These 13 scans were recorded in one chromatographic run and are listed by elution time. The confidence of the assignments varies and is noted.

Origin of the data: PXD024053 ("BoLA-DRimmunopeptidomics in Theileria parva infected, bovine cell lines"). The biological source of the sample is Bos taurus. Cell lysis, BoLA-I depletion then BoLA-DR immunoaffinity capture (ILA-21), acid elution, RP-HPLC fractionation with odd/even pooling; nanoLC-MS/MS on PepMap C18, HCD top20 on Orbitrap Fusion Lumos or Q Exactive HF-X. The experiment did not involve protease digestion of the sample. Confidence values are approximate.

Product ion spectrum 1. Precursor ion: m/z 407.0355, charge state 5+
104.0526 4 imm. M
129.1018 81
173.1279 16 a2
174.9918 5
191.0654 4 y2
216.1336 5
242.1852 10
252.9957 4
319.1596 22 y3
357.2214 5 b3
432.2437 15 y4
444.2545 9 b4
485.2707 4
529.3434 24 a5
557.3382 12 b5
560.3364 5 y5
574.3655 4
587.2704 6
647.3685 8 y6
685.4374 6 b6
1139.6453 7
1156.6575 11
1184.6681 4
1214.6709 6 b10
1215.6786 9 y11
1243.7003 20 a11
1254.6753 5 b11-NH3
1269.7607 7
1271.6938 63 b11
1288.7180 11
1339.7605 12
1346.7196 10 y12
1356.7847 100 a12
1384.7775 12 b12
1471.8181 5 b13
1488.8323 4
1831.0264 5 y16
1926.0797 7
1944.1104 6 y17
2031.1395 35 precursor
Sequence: SLRSLKMQRNGISKLKDG (prob. 99%)
Monoisotopic mass: 2030.1419 Da
Matched intensity: 69%
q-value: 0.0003
Protein match: Leucine-rich repeats and immunoglobulin-like domains protein 2 (LRIG2, E1BIT3)
Location: 252-269
Order not fixed by the main ion series: Q8-N10, D17-G18

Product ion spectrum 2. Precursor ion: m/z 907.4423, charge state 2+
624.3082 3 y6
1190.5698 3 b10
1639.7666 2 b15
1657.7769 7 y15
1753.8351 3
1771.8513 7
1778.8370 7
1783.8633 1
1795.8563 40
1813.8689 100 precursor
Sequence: RPGIYRSNMDGSAAYR (prob. 60%)

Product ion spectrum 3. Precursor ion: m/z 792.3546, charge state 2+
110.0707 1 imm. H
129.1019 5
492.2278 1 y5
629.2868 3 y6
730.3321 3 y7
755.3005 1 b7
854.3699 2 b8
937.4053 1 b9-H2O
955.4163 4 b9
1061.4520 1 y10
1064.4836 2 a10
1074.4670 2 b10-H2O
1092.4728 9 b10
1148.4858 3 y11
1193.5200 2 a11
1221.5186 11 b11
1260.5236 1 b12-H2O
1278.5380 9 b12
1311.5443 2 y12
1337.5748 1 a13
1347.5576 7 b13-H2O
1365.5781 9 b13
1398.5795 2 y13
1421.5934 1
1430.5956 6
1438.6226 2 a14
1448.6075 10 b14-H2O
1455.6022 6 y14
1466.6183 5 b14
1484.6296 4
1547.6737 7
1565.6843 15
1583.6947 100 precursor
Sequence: KGSYSCEVTHEGSTV (prob. 99%)
Monoisotopic mass: 1582.6933 Da
Matched intensity: 85%
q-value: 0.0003
Order not fixed by the main ion series: C6-E7

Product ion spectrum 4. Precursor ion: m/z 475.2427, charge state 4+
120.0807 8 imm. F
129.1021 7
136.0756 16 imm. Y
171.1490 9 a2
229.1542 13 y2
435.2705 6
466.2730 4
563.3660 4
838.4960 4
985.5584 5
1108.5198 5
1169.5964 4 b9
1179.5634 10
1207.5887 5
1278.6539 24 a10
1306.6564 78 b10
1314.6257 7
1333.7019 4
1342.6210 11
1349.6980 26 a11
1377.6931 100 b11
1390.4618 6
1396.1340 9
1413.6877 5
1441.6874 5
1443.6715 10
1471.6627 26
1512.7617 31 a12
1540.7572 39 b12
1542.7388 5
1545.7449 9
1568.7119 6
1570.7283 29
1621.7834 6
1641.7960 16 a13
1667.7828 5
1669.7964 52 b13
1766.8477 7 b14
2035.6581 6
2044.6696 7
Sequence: VVEFRHMRNHAYEPL (prob. 90%)
Monoisotopic mass: 1896.9417 Da
Matched intensity: 67%
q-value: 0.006
Protein match: V-type proton ATPase subunit d 1 (ATP6V0D1, P61420)
Location: 79-93
Order not fixed by the main ion series: V1-N9

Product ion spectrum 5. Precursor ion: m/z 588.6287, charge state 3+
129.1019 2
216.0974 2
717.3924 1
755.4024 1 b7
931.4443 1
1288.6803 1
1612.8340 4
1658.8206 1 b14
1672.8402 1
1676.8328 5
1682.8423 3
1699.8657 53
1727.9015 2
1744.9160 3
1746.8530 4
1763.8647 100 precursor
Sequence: RDAIVAELDREM[Oxidation]SRS (prob. 60%)

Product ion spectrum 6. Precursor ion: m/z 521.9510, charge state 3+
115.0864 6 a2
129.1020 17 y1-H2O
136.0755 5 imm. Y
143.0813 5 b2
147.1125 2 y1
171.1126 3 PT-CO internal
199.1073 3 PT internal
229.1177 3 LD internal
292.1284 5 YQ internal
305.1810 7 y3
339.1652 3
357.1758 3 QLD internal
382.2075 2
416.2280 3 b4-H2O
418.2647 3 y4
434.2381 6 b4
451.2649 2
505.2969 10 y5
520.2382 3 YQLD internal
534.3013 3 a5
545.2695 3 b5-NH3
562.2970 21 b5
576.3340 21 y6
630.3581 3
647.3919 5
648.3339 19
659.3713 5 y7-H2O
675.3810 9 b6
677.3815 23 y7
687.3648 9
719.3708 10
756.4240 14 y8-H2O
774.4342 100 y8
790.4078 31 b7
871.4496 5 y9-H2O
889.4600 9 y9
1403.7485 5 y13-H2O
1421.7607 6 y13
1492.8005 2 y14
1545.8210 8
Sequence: AAKYQLDPTASISAK (prob. 99%)
Monoisotopic mass: 1562.8304 Da
Matched intensity: 85%
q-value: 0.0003
Order not fixed by the main ion series: K3-Y4, S13-A14

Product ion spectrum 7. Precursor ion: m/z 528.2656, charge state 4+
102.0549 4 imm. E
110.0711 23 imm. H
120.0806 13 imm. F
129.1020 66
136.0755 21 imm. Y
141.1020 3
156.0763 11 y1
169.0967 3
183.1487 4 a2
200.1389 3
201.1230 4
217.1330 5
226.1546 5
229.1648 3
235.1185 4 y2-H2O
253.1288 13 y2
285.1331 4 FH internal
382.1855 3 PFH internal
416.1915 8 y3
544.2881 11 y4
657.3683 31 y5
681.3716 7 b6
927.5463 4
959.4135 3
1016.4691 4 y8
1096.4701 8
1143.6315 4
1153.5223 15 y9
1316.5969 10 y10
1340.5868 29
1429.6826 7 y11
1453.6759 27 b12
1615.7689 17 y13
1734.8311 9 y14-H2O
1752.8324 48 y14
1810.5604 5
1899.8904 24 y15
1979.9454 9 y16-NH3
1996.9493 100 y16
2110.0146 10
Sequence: LPFHSVIYHEDDIKYPH (prob. 99%)
Monoisotopic mass: 2109.0320 Da
Matched intensity: 73%
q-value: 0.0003
Protein match: Disintegrin and metalloproteinase domain-containing protein 10 (ADAM10, Q10741)
Location: 149-165
Order not fixed by the main ion series: S5-V6, E10-D12

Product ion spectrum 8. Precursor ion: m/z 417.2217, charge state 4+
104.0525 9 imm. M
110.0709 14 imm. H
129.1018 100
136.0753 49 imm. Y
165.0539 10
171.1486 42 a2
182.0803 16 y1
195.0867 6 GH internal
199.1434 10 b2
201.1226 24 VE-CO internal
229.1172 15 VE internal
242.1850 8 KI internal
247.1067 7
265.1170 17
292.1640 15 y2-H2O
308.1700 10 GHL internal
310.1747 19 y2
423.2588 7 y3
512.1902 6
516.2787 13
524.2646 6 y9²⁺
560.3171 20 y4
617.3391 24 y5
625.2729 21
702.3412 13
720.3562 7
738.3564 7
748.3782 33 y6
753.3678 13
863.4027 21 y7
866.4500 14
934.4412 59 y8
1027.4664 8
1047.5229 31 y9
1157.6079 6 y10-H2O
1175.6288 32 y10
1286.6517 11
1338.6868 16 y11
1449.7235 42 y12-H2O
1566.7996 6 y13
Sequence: VVEYKIADMGHLKY (prob. 99%)
Monoisotopic mass: 1664.8596 Da
Matched intensity: 69%
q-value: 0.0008
Protein match: Proliferating cell nuclear antigen (PCNA, Q3ZBW4)
Location: 236-249
Order not fixed by the main ion series: none

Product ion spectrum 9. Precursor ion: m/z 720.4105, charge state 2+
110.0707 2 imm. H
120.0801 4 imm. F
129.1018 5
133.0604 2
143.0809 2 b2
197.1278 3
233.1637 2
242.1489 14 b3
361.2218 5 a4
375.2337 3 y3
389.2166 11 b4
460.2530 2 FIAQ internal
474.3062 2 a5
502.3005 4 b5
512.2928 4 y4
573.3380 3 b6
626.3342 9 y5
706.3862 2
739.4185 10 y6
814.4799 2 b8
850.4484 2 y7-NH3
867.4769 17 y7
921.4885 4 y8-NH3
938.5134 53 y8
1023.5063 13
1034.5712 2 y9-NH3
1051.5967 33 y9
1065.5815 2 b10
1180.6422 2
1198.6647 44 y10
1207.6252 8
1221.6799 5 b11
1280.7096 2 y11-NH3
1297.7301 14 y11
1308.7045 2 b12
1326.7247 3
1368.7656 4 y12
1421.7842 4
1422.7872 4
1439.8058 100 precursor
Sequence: AAVFIAQLNHRSL (prob. 99%)
Monoisotopic mass: 1438.8045 Da
Matched intensity: 88%
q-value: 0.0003
Protein match: Neutral amino acid transporter B(0) (SLC1A5, Q95JC7)
Location: 396-408
Order not fixed by the main ion series: none

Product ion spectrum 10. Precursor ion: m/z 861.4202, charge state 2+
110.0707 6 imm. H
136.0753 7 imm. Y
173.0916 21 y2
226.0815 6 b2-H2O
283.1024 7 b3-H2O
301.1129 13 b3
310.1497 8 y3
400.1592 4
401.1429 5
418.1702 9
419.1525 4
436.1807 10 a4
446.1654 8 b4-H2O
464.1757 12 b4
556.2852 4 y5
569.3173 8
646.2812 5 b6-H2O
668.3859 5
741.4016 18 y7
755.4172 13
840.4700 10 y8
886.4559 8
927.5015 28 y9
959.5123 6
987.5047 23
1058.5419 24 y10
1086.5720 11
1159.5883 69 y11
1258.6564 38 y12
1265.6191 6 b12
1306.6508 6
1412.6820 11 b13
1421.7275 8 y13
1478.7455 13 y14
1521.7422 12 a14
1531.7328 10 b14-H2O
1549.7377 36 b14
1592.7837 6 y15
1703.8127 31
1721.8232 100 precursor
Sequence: ENGYVTMSVGKVFHPG (prob. 99%)
Monoisotopic mass: 1720.8243 Da
Matched intensity: 79%
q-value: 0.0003
Protein match: Iduronate 2-sulfatase (IDS, A0AAA9SE69)
Location: 122-137
Order not fixed by the main ion series: G10-K11, P15-G16

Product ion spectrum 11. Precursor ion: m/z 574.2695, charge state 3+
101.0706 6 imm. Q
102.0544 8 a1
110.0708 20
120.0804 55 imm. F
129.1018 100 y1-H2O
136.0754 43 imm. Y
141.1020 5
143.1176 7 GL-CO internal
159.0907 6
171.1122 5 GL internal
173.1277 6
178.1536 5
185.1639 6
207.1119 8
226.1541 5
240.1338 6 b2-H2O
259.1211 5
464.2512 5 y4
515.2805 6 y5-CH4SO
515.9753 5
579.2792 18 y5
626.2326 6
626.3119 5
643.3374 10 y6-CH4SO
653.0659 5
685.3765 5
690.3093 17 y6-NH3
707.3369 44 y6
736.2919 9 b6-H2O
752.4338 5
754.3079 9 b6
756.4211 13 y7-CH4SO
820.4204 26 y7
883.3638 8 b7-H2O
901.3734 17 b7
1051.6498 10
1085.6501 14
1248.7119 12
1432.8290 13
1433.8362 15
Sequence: EKDMYSFLQDM[Oxidation]GLK (prob. 90%)
Monoisotopic mass: 1719.7848 Da
Matched intensity: 72%
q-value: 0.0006
Protein match: Alpha-2-macroglobulin (A2M, Q7SIH1)
Location: 665-678
Order not fixed by the main ion series: E1-S6, M11-K14

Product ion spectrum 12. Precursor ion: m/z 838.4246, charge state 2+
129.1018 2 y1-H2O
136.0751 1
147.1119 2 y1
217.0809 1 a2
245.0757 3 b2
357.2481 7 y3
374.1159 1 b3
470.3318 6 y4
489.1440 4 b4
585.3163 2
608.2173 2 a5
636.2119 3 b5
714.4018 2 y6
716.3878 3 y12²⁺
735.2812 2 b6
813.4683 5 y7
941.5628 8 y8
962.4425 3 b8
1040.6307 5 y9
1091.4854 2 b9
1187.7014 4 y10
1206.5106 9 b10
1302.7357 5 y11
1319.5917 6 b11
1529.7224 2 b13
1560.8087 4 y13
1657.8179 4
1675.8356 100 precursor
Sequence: DEEDFVKVEDLPLK (prob. 99%)
Monoisotopic mass: 1674.8352 Da
Matched intensity: 96%
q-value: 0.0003
Protein match: Pericentriolar material 1 (PCM1, A0A3Q1LX22)
Location: 2093-2106
Order not fixed by the main ion series: P12-L13

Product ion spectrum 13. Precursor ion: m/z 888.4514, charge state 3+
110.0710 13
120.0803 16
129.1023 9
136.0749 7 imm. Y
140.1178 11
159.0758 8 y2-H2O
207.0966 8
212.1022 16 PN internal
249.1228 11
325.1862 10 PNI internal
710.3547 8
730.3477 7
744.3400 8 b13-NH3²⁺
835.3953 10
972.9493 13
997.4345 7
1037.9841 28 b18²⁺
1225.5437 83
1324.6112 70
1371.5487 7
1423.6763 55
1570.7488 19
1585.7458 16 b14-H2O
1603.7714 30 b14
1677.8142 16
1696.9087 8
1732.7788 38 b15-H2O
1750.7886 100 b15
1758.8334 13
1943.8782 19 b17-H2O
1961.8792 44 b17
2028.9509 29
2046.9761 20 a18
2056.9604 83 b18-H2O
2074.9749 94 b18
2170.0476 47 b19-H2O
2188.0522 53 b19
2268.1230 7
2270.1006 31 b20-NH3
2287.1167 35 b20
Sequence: QPDKSRGQESDYIVM[Oxidation]PNILVLSAS (prob. 90%)
Monoisotopic mass: 2662.3272 Da
Matched intensity: 62%
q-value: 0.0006
Protein match: Scavenger receptor class B member 1 (SCARB1, O18824)
Location: 122-145
Order not fixed by the main ion series: Q1-V14, P16-N17, L21-S24